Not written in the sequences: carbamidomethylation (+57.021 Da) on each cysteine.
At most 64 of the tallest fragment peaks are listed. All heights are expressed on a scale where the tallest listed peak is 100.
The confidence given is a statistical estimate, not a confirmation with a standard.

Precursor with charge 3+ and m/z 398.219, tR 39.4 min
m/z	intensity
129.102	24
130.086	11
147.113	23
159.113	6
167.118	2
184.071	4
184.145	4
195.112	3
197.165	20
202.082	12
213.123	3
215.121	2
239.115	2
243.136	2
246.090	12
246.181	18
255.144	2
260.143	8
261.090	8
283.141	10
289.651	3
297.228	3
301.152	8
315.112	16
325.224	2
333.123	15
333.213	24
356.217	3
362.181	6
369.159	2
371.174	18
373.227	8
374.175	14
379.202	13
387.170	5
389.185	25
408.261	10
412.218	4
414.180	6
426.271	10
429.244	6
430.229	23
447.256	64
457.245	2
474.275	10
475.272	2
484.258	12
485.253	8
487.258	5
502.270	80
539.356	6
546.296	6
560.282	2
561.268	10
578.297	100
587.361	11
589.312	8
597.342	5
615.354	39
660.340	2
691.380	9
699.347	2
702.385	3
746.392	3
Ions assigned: 129.102 y1-H2O | 130.086 y1-NH3 | 147.113 y1 | 184.071 NS-H2O internal | 202.082 NS internal | 243.136 EL internal | 246.090 MN internal | 246.181 y2 | 260.143 b2 | 261.090 ME internal | 283.141 NSV-H2O internal | 289.651 y5++ | 301.152 NSV internal | 315.112 MNS-H2O internal | 333.123 MNS internal | 333.213 y3 | 356.217 ELL internal | 371.174 b3-H2O | 374.175 MEL internal | 389.185 b3 | 429.244 y4-H2O | 430.229 y4-NH3 | 447.256 y4 | 474.275 a4 | 484.258 b4-H2O | 487.258 MELL internal | 502.270 b4 | 560.282 y5-H2O | 561.268 y5-NH3 | 578.297 y5 | 587.361 a5 | 597.342 b5-H2O | 615.354 b5 | 691.380 y6 | 746.392 b6
Possible sequences: {"KMELLMNSVK": "99%"}
Monoisotopic mass: 1191.6356 Da
Intensity explained: 81%
Backbone bonds with an ion: 8 of 9
Measured neutral mass: 1191.635 Da
Order not fixed by the main ion series: K1-M2

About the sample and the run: Organism: Homo sapiens. Protein digestion was performed with trypsin. The method of fragmentation was HCD.